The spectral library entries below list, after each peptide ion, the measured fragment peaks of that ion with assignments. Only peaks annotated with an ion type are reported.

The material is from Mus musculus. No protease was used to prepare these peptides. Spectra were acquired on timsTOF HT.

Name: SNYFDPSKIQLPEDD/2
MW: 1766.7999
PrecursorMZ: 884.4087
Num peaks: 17
249.070 4 y2
337.150 4 a3
342.129 5 internal PED
365.144 18 b3
378.115 5 y3
426.166 3 internal YFD
457.157 3 y4-H2O
475.167 100 y4
588.251 20 y5
627.240 11 b5
647.331 3 b11++
667.416 7 internal PSKIQL
783.875 4 y13++
817.898 2 b14++
875.889 3 precursor-NH3++
1052.509 3 b9
1293.651 15 b11
Conf.: confident

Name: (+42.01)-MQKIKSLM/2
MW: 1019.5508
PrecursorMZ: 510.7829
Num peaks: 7
415.248 21 y7-H2O++
478.269 100 y4
591.352 35 y5
671.390 16 b5
719.449 53 y6
758.423 20 b6
830.480 34 y7-NH3
Conf.: confident

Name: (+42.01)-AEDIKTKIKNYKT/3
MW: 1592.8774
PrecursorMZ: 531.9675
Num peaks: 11
358.123 40 b3
412.927 22 y10+++
451.268 26 y11+++
498.289 48 y8++
526.301 63 precursor-NH3+++
534.303 51 internal KNYK
562.346 34 y9++
673.864 29 b11++
676.400 100 y11++
737.919 60 b12++
740.913 37 y12++
Conf.: confident

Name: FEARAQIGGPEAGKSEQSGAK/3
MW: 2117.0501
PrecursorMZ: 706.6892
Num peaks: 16
277.114 17 b2
437.230 28 b8++
481.748 49 y10++
504.258 14 b4
575.295 18 b5
578.794 56 b11++
594.793 41 y12++
619.305 14 y6
703.353 30 b6
798.890 14 y17-H2O++
816.439 35 b7
834.440 18 y8
873.456 30 b8
891.450 37 y9
930.476 100 b9
986.493 15 b20++
Conf.: confident